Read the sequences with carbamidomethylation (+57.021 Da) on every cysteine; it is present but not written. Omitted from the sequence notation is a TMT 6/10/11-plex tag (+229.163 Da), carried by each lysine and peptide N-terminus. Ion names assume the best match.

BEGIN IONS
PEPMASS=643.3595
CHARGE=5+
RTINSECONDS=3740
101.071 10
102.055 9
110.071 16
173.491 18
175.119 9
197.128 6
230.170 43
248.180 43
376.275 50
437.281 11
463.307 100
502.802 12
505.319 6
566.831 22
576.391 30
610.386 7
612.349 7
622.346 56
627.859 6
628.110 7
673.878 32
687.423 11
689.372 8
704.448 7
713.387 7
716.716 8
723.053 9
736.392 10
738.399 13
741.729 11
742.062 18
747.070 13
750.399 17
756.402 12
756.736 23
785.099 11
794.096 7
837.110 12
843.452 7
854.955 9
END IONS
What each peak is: 376.28 [y1], 463.31 [y2], 576.39 [y3], 704.45 [y4], 437.28 [b4++], 502.80 [b5++], 566.83 [b6++], 673.88 [b8++], 738.40 [b9++], 756.40 [b16+++], 794.10 [b17+++], 837.11 [b18+++], 687.42 [y4-NH3], 101.07 [imm. Q], 102.06 [imm. E], 110.07 [imm. H], 230.17 [cleaved tag], 756.74 [b16+++ isotope]
What it could be:
1. GKQTMQVDEHARPQTTLEQLSK, 99%
PTMs: only the fixed ones
Explained intensity: 59%
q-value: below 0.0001
Precursor neutral mass: 3211.761 Da
Residues the ladder does not order: G1-T4, V7-D8, H10-T16

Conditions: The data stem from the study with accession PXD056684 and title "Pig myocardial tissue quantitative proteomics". The specimen is from Sus scrofa domesticus. Sample details: strain: Large White; material: myocardial tissue. The proteins had been digested by trypsin. How were the spectra acquired? On Orbitrap Fusion, using HCD.